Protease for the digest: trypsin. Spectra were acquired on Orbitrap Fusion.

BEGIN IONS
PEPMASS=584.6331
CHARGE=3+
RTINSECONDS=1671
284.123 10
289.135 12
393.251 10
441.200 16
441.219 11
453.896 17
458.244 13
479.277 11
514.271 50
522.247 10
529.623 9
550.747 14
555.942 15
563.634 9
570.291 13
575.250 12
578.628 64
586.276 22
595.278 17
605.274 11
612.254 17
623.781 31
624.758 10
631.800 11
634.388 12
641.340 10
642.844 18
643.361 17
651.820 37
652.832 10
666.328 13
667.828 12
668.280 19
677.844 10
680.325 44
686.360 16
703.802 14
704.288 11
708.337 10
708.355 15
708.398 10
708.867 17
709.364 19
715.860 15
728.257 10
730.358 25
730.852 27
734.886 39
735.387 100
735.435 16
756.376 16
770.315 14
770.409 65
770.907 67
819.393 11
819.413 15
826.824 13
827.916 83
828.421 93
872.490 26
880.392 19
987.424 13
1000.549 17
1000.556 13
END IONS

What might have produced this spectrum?
PDAPSHFQHTAGLVFK
Match probability: 0.99

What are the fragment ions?
* 284.12 = b3
* 393.25 = y3
* 550.75 = b10-18^2+
* 578.63 = parent-18^3+
* 586.28 = b11-18^2+
* 595.28 = b11^2+
* 605.27 = b6
* 623.78 = b12^2+
* 634.39 = y6
* 642.84 = y11^2+
* 677.84 = y12-17^2+
* 680.33 = b13^2+
* 686.36 = y12^2+
* 734.89 = y13^2+
* 735.44 = y7
* 770.41 = y14^2+
* 770.91 = y14^2+ iso1
* 819.41 = y15-17^2+
* 827.92 = y15^2+
* 828.42 = y15^2+ iso1
* 872.49 = y8
* 880.39 = b8
* 1000.56 = y9